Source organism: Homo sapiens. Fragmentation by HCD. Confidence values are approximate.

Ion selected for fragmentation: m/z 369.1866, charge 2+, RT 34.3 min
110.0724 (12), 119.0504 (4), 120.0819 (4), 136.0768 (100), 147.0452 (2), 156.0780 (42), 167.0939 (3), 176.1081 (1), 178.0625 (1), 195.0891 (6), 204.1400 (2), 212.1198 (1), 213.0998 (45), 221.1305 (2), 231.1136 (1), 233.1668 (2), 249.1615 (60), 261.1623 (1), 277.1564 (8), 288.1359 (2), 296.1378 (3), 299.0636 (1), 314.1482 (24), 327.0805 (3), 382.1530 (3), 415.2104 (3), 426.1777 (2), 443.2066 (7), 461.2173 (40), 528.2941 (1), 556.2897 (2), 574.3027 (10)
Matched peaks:
| m/z | ion |
|---|---|
| 156.0780 | y1 |
| 213.0998 | y2 |
| 314.1482 | y3 |
| 461.2173 | y4 |
| 231.1136 | y4²⁺ |
| 574.3027 | y5 |
| 277.1564 | b2 |
| 195.0891 | y2-H2O |
| 296.1378 | y3-H2O |
| 443.2066 | y4-H2O |
| 556.2897 | y5-H2O |
| 249.1615 | a2 |
| 233.1668 | int. LF-CO |
| 261.1623 | int. LF |
| 110.0724 | imm(H) |
| 120.0819 | imm(F) |
| 136.0768 | imm(Y) |
Top candidate: YLFTGH 0.99
Protein: BTB/POZ domain-containing protein KCTD3 (KCTD3, Q9Y597)